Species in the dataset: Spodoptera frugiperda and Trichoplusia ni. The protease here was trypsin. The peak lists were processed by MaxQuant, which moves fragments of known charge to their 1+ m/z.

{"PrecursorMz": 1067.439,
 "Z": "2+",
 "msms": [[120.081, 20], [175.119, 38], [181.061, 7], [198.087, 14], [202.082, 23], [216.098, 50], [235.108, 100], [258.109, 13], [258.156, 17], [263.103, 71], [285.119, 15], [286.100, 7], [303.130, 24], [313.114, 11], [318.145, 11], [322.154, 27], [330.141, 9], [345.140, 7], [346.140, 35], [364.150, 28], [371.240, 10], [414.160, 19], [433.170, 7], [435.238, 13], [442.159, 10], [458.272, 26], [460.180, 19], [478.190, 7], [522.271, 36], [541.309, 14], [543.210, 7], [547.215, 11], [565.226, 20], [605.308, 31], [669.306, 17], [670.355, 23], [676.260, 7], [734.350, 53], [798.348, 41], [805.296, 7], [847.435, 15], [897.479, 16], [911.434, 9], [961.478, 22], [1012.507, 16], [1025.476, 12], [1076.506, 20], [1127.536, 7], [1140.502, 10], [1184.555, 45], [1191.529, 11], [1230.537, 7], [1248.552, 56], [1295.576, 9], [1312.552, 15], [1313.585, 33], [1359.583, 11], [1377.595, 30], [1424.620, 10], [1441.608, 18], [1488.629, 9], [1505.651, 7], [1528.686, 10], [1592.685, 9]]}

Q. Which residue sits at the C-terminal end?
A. Arginine, R.

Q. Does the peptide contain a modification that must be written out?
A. Yes, record oxidation on M14 and oxidation on M17.

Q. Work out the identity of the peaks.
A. 235.108 [a2], 263.103 [b2], 1248.552 [y11-CH4SO], 734.350 [y6-CH4SO], 216.098 [internal TN], 798.348 [y6], 175.119 [y1], 522.271 [y4], 346.140 [b3-H2O], 605.308 [y5-CH4SO], 1377.595 [y12-CH4SO], 364.150 [b3], 322.154 [y2], 458.272 [y4-CH4SO], 303.130 [internal TNS], 202.082 [internal NS], 961.478 [y8-CH4SO], 1076.506 [y9-CH4SO], 565.226 [b5], 120.081 [immonium F], 460.180 [b4-H2O], 669.306 [y5], 258.156 [y2-CH4SO], 1312.552 [y11], 847.435 [y7-CH4SO], 285.119 [internal TNS-H2O], 198.087 [internal TN-H2O], 258.109 [internal QE], 435.238 [y3], 1025.476 [y8], 1191.529 [y10-CH4SO], 547.215 [b5-H2O], 371.240 [y3-CH4SO], 1140.502 [y9], 911.434 [y7], 1592.685 [y14-CH4SO], 330.141 [internal NSQ], 805.296 [b7-NH3], 345.140 [internal SQE], 1505.651 [y13-CH4SO], 478.190 [b4], 676.260 [b6-NH3]

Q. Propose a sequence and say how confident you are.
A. DFTNSQEGDDNIEM(ox)SLM(ox)R, firm

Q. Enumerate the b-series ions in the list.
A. b2, b3, b4 and b5.

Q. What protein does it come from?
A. DNA replication licensing factor MCM4 (LOC118266401, A0A9R0DQ08, Spodoptera frugiperda), residues 669 to 686; it is shared, with other genes numbering 1.

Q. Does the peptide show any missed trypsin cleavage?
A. Zero missed sites.